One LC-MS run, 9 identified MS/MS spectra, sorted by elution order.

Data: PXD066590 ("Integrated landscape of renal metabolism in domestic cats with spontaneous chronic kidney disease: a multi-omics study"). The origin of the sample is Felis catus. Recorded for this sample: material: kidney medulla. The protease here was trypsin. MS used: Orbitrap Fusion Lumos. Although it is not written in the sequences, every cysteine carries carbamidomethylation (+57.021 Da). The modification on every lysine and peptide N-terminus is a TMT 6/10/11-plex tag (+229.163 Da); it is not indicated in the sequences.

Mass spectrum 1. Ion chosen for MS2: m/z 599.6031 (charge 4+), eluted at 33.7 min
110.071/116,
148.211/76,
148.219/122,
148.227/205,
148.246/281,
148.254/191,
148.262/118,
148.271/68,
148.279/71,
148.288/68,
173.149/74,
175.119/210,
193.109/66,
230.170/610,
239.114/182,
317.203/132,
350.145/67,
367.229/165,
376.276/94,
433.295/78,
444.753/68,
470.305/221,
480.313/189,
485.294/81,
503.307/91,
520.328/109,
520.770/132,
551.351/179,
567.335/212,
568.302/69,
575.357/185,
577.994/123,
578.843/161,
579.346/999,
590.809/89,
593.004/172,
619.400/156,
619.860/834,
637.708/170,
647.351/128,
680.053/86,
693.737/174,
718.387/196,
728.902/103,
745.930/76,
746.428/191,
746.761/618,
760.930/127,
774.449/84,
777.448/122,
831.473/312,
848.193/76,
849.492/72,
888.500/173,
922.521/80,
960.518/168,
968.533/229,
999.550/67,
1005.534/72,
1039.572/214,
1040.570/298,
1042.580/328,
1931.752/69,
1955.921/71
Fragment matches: 376.28 -> y1 +K, 433.30 -> y2 +G, 520.33 -> y3 +S, 619.40 -> y4 +V, 888.50 -> y7 +PGD, 444.75 -> y7^2, 579.35 -> y9^2 +LR, 728.90 -> y12^2 +PSD, 637.71 -> y14^3 +PK, 693.74 -> y16^3 +PA, 317.20 -> b1 +S, 485.29 -> b3 +PA, 470.31 -> b5^2 +PK, 619.86 -> b8^2 +PSD, 503.31 -> b10^3 +LR, 593.00 -> b13^3 +PGD, 230.17 -> tag ion
Best candidate: SPAPKPSDLRPGDVSGK (99%)
Share of listed intensity explained: 38%; Order taken from the database: P2-A3, P4-K5, P6-D8, L9-R10, P11-D13

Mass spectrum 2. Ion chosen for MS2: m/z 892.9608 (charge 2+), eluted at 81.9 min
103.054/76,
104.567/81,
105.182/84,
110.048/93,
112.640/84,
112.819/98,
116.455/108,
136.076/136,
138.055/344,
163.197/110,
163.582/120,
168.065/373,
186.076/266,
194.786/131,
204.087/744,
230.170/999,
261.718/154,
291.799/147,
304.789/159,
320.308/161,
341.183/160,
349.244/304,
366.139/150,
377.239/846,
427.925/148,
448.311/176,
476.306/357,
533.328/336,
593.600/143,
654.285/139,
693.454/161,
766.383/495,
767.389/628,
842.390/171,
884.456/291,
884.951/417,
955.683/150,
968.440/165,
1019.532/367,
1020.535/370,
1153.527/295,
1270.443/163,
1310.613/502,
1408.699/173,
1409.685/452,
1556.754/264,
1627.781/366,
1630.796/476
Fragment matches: 766.38 -> y7, 968.44 -> y9 +SD, 1153.53 -> y11 +NA, 377.24 -> b1 +F, 476.31 -> b2 +V, 533.33 -> b3 +G, 1019.53 -> b8, 349.24 -> a1, 448.31 -> a2, 136.08 -> imm Y, 230.17 -> tag ion, 1020.54 -> b8 13C
Best candidate: FVGVNASDVNYSAGR (90%)
Share of listed intensity explained: 37%; Order taken from the database: N5-A6, S7-D8, V9-R15

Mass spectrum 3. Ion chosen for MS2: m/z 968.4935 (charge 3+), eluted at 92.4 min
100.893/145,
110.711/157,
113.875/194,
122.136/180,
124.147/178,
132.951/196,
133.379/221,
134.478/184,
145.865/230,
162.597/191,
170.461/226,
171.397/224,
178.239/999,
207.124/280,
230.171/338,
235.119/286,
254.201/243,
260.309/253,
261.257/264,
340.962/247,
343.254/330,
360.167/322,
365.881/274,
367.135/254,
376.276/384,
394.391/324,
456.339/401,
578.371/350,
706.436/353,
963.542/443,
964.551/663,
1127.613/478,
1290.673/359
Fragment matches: 376.28 -> y1 +K, 578.37 -> y3 +TT, 964.55 -> y7, 1127.61 -> y8 +Y, 1290.67 -> y9 +Y, 343.25 -> b1 +L, 456.34 -> b2 +I, 706.44 -> b4 +SY, 963.54 -> b6 +QE, 230.17 -> tag ion
Best candidate: LISYQECQQPHYYGSEITTK (90%)
Share of listed intensity explained: 40%; Order taken from the database: S3-Y4, Q5-E6, C7-H11, G14-I17

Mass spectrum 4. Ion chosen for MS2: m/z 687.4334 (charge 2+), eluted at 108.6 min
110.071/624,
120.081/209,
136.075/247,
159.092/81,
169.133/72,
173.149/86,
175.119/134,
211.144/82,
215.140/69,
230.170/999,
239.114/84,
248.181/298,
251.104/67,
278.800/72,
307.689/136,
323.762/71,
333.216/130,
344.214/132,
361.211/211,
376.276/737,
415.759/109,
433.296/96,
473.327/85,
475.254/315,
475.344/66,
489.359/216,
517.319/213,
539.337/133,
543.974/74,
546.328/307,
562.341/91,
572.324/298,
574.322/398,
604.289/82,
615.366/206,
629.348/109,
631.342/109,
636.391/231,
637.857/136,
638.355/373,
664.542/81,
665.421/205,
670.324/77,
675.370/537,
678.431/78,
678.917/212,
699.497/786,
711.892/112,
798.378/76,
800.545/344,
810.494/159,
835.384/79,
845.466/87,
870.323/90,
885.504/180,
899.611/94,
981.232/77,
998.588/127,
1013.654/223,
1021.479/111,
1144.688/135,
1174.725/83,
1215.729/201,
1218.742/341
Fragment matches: 376.28 -> y1 +K, 489.36 -> y2 +L, 699.50 -> y4 +PL, 800.55 -> y5 +T, 899.61 -> y6 +V, 1013.65 -> y7 +N, 361.21 -> b1 +M, 475.25 -> b2 +N, 574.32 -> b3 +V, 675.37 -> b4 +T, 885.50 -> b6 +PL, 998.59 -> b7 +L, 333.22 -> a1, 546.33 -> a3, 678.43 -> parent-H2O^2, 678.92 -> parent-NH3^2, 230.17 -> tag ion
Best candidate: MNVTPLLK (99%)
Share of listed intensity explained: 46%; Order taken from the database: P5-L6

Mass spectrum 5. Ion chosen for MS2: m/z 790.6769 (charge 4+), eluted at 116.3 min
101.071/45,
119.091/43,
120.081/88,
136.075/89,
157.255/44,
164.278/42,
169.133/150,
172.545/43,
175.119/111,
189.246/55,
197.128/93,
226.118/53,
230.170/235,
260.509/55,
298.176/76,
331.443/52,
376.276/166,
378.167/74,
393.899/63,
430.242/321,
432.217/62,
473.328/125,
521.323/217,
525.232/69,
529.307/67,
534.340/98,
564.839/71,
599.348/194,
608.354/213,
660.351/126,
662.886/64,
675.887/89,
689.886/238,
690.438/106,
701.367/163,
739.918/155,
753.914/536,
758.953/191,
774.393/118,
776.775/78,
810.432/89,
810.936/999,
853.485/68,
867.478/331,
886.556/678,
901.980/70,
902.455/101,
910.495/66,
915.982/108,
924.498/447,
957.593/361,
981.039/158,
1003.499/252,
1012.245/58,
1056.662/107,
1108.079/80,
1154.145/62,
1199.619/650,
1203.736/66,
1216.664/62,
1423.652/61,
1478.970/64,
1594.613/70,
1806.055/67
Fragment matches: 175.12 -> y1 +R, 430.24 -> y4 +PSA, 529.31 -> y5 +V, 660.35 -> y6 +M, 774.39 -> y7 +N, 902.46 -> y8 +Q, 1003.50 -> y9 +T, 1199.62 -> y11 +PV, 521.32 -> b5^2, 564.84 -> b6^2 +S, 608.35 -> b7^2 +S, 689.89 -> b8^2 +Y, 753.91 -> b9^2 +Q, 810.94 -> b10^2 +N, 867.48 -> b11^2 +I, 924.50 -> b12^2 +N, 981.04 -> b13^2 +I, 599.35 -> b7-H2O^2, 915.98 -> b12-NH3^2, 169.13 -> int PV-CO, 197.13 -> int PV, 298.18 -> int PVT, 101.07 -> imm Q, 136.08 -> imm Y, 230.17 -> tag ion
Best candidate: EKLPDSSYQNINIPVTQNMVPSAR (98%)
Share of listed intensity explained: 60%; Order taken from the database: E1-D5, P14-V15, P21-A23

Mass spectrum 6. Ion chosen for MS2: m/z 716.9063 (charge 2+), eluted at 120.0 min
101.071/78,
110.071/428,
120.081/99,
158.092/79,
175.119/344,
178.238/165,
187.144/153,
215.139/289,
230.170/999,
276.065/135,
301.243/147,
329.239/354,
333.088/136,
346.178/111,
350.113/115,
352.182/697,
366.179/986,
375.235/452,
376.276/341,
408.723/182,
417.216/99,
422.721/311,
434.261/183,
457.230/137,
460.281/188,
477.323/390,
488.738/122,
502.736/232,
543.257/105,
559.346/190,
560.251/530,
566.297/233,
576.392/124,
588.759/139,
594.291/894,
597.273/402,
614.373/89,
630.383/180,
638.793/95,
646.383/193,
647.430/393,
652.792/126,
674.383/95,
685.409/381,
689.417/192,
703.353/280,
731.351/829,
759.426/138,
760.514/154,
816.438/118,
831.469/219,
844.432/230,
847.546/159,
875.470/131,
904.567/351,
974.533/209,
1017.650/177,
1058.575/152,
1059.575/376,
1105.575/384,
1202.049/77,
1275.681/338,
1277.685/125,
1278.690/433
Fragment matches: 175.12 -> y1 +R, 375.24 -> y3 +IS, 674.38 -> y6 +ALD, 329.24 -> b1 +V, 460.28 -> b2 +M, 559.35 -> b3 +V, 630.38 -> b4 +A, 759.43 -> b5 +E, 1058.58 -> b8 +ALD, 158.09 -> y1-NH3, 301.24 -> a1, 230.17 -> tag ion
Best candidate: VMVAEALDISR (90%)
Share of listed intensity explained: 19%; Order taken from the database: A6-D8, I9-S10

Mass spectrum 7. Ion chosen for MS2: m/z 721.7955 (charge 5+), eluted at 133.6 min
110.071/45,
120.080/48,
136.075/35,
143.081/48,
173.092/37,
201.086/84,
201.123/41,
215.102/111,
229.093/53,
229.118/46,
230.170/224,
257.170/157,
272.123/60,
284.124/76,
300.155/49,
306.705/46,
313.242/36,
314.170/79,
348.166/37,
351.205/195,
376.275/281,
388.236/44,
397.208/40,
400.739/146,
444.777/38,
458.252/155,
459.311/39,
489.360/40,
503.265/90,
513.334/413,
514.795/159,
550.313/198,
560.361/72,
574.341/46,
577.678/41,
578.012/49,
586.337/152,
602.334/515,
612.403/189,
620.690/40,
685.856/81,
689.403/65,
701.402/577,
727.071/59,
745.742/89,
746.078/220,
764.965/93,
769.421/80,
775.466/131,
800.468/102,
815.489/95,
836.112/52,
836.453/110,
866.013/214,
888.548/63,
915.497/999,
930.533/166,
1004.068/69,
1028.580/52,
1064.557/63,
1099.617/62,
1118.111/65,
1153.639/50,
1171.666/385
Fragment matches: 376.28 -> y1 +K, 513.33 -> y2 +H, 257.17 -> y2^2, 612.40 -> y3 +V, 306.71 -> y3^2, 775.47 -> y4 +Y, 388.24 -> y4^2, 888.55 -> y5 +L, 444.78 -> y5^2, 1171.67 -> y8 +PGE, 586.34 -> y8^2, 764.97 -> y9^2 +K, 815.49 -> y10^2 +T, 866.01 -> y11^2 +T, 577.68 -> y11^3, 930.53 -> y12^2 +E, 620.69 -> y12^3, 1004.07 -> y13^2 +F, 1118.11 -> y16^2 +GGN, 745.74 -> y16^3, 1153.64 -> y17^2 +A, 769.42 -> y17^3, 836.11 -> y19^3 +AE, 503.27 -> b3 +EGS, 602.33 -> b4 +V, 701.40 -> b5 +V, 800.47 -> b6 +V, 915.50 -> b7 +D, 1028.58 -> b8 +L, 1099.62 -> b9 +A, 574.34 -> a4, 143.08 -> int AA, 173.09 -> int AE-CO, 201.09 -> int AE, 201.12 -> int DL-CO, 215.10 -> int VD, 229.09 -> int GGN, 229.12 -> int DL, 272.12 -> int AAE, 284.12 -> int PGE, 300.16 -> int DLA, 314.17 -> int VVD, 397.21 -> int PGEL, 459.31 -> int TK, 560.36 -> int TTK, 689.40 -> int ETTK, 110.07 -> imm H, 120.08 -> imm F, 136.08 -> imm Y, 230.17 -> tag ion, 578.01 -> y11^3 13C, 746.08 -> y16^3 13C, 836.45 -> y19^3 13C
Best candidate: EGSVVVDLAAEAGGNFETTKPGELYVHK (99%)
Share of listed intensity explained: 86%; Order taken from the database: E1-S3, A10-E11, G13-N15, P21-E23

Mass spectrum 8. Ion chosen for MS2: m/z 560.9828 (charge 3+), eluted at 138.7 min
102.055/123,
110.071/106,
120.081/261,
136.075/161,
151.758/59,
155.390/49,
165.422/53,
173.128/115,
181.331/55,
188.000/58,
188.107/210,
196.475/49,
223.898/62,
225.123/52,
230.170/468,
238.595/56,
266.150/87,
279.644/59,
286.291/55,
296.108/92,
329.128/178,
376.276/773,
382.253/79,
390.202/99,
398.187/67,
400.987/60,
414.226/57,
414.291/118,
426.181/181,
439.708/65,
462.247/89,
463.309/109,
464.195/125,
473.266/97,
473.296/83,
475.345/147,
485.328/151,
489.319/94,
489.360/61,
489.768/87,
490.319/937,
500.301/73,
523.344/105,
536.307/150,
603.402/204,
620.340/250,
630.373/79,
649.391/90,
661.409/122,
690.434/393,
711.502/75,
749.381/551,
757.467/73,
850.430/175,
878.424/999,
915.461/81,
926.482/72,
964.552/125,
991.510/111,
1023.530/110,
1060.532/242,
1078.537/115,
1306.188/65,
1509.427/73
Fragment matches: 376.28 -> y1 +K, 490.32 -> y2 +N, 603.40 -> y3 +L, 690.43 -> y4 +S, 473.27 -> b2 +WG, 620.34 -> b3 +F, 749.38 -> b4 +E, 878.42 -> b5 +E, 991.51 -> b6 +L, 1078.54 -> b7 +S, 473.30 -> y2-NH3, 1060.53 -> b7-H2O, 850.43 -> a5, 102.06 -> imm E, 120.08 -> imm F, 230.17 -> tag ion
Best candidate: WGFEELSLNK (99%)
Share of listed intensity explained: 57%; Order taken from the database: W1-G2

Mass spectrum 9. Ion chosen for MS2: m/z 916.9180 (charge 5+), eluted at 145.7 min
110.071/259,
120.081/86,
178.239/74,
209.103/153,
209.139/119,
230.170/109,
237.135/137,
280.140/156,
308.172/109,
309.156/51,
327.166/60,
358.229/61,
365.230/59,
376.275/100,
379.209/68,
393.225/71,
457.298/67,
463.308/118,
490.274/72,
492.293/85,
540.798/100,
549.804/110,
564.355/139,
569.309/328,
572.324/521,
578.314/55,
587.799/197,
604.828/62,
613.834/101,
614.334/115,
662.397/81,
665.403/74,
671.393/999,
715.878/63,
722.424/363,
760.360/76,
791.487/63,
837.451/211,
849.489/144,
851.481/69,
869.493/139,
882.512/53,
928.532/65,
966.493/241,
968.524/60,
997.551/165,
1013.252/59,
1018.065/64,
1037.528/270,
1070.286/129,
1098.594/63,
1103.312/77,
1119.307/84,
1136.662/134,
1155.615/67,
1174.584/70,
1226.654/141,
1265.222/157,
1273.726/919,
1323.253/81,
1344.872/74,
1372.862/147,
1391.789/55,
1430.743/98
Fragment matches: 376.28 -> y1 +K, 463.31 -> y2 +S, 564.36 -> y3 +T, 665.40 -> y4 +T, 722.42 -> y5 +G, 837.45 -> y6 +D, 966.49 -> y7 +E, 1037.53 -> y8 +A, 1174.58 -> y9 +H, 587.80 -> y9^2, 1273.73 -> y22^2, 849.49 -> y22^3, 1323.25 -> y23^2 +V, 882.51 -> y23^3, 1391.79 -> y24^2 +H, 1013.25 -> y27^3 +LAA, 358.23 -> b1 +Q, 457.30 -> b2 +V, 572.32 -> b3 +D, 671.39 -> b4 +V, 869.49 -> b6 +PT, 997.55 -> b7 +Q, 1098.59 -> b8 +T, 1155.62 -> b9 +G, 1226.65 -> b10 +A, 1430.74 -> b12 +FG, 968.52 -> b17^2, 1018.07 -> b18^2 +V, 1070.29 -> b29^3, 1103.31 -> b30^3 +V, 1265.22 -> y22-NH3^2, 851.48 -> b6-H2O, 209.10 -> int AH, 209.14 -> int HV-CO, 237.14 -> int HV, 280.14 -> int AAH, 308.17 -> int AHV, 309.16 -> int PTQ-H2O, 327.17 -> int PTQ, 379.21 -> int AAHV, 393.23 -> int LAAH, 110.07 -> imm H, 120.08 -> imm F, 230.17 -> tag ion
Best candidate: QVDVPTQTGAFGILAAHVPTLQVLRPGLVVVHAEDGTTSK (99%)
Share of listed intensity explained: 79%; Order taken from the database: P5-T6, F11-G12, L14-A16, P19-V29